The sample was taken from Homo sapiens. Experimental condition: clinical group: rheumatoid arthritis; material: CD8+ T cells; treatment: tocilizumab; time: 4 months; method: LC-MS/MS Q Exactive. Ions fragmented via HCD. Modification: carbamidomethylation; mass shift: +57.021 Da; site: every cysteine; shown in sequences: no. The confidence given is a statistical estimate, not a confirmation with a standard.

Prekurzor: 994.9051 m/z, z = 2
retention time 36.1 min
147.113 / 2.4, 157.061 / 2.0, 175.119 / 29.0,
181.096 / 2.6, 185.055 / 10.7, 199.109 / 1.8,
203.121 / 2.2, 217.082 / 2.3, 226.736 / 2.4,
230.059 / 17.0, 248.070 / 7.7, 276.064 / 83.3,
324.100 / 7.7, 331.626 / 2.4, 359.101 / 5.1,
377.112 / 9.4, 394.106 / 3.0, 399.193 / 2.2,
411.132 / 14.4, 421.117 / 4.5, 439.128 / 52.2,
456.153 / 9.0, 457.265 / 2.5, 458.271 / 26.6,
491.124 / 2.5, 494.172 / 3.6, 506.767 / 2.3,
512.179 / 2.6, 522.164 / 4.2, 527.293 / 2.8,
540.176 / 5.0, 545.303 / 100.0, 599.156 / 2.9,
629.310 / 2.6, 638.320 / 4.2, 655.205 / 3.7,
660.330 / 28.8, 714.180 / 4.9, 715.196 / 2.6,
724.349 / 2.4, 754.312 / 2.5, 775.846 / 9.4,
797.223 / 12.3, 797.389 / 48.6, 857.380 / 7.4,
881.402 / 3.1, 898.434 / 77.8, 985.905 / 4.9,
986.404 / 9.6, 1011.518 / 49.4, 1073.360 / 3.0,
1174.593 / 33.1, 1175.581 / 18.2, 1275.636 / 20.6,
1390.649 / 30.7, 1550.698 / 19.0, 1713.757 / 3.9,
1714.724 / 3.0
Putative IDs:
#1 CDYCDTYLTHDSPSVR 0.99
Modified residues: only the fixed ones
Formula: C82H121N23O31S2
Calculated monoisotopic mass: 1987.8040 Da
Precursor error: -4.2 ppm
Explained intensity: 87%
Bonds covered: 12 of 15
Species: Homo sapiens
Fragment annotation: y_5 = 545.303, b_2 = 276.064, y_8 = 898.434, b_3 = 439.128, y_9 = 1011.518, y_7 = 797.389, y_10 = 1174.593, y_12 = 1390.649, y_1 = 175.119, y_6 = 660.330, y_4 = 458.271, y_11 = 1275.636, y_13 = 1550.698, a_3 = 411.132, b_6-H2O = 797.223, p-NH3++ = 986.404, CDT internal = 377.112, y_13++ = 775.846, YC internal = 324.100, a_2 = 248.070, y_14++ = 857.380, CDT-H2O internal = 359.101, YCDT internal = 540.176, p-H2O++ = 985.905, b_5 = 714.180, b_3-H2O = 421.117, y_11++ = 638.320, y_14 = 1713.757, y_8-NH3 = 881.402, b_8-H2O = 1073.360, b_4 = 599.156, y_5-H2O = 527.293, y_11-H2O++ = 629.310, DT internal = 217.082